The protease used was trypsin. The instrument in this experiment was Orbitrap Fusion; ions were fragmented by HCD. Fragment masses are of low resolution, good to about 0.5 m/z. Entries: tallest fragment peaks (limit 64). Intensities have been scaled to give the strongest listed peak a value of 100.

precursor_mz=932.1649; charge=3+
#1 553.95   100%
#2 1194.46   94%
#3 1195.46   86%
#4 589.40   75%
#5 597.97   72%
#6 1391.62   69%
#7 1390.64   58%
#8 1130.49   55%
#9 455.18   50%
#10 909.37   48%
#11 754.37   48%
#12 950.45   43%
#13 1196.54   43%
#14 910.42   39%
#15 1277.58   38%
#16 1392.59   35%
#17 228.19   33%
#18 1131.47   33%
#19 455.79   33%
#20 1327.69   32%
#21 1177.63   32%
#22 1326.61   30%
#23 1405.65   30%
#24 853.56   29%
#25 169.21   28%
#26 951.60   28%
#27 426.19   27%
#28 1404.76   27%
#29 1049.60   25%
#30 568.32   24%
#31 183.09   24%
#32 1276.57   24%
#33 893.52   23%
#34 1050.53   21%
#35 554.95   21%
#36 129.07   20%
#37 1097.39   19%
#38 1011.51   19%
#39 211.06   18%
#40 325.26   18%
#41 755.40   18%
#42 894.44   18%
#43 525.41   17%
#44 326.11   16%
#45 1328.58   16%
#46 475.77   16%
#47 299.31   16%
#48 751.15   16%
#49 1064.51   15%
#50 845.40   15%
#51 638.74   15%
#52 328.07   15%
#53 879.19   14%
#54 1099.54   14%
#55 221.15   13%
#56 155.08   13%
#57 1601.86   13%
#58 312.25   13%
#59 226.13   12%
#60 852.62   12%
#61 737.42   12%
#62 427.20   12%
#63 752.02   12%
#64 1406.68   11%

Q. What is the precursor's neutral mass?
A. 2793.473 Da = 3 × (m/z − 1.00728).

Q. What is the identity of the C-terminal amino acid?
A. R, arginine.

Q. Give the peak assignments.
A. 568.32 y5, 909.37 y8, 455.18 y8++, 1097.39 y10, 1194.46 y11, 597.97 y11++, 1390.64 y13, 845.40 y16++, 754.37 b9, 426.19 b10++, 950.45 b11, 475.77 b11++, 1049.60 b12, 525.41 b12++, 553.95 b13++, 1177.63 b14, 589.40 b14++, 638.74 b15++, 1404.76 b16, 183.09 b2-NH3, 737.42 b9-NH3, 1276.57 y12-NH3 or b15, 755.40 b9 isotope, 951.60 b11 isotope, 1050.53 b12 isotope, 1195.46 y11 isotope

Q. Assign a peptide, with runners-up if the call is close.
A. KAVQGGAAAPVVGAVQPVPGMPPM(+15.99)PQAPR, very likely, 95%

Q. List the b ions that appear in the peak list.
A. b9, b10, b11, b12, b13, b14, b15 and b16.